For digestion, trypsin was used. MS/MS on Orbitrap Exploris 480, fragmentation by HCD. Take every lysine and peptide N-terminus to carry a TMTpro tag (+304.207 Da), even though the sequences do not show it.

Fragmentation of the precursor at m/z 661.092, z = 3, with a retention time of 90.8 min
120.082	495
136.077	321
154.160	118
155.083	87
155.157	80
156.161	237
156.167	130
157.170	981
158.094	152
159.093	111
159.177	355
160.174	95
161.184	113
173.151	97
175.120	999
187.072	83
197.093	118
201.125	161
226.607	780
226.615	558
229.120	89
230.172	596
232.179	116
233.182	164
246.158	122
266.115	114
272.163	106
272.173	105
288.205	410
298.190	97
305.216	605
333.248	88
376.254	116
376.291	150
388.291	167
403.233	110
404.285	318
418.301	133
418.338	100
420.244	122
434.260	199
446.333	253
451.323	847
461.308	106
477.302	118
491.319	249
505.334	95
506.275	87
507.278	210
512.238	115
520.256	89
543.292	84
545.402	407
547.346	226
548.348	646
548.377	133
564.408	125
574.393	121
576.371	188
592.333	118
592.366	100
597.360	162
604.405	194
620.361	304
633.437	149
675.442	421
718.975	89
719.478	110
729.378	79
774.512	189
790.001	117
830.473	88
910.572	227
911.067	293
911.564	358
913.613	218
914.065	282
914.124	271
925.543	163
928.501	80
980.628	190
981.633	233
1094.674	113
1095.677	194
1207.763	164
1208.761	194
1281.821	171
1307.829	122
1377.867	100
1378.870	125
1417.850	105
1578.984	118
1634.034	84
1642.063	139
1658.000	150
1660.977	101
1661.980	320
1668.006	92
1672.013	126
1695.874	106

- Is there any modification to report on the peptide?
  The answer is no.

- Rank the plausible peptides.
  {"VSLAVLNPYIKR": "99%"}

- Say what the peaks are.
  175.120 = y1, 305.216 = cleaved tag, 675.442 = b4, 136.077 = immonium Y, 404.285 = b1, 491.319 = b2, 981.633 = y5 iso1, 1208.761 = y7 iso1, 604.405 = b3, 980.628 = y5, 774.512 = b5, 1207.763 = y7, 158.094 = y1-NH3, 376.291 = a1, 1378.870 = y9 iso1, 1094.674 = y6, 1377.867 = y9

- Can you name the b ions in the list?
  b1, b2, b3, b4 and b5.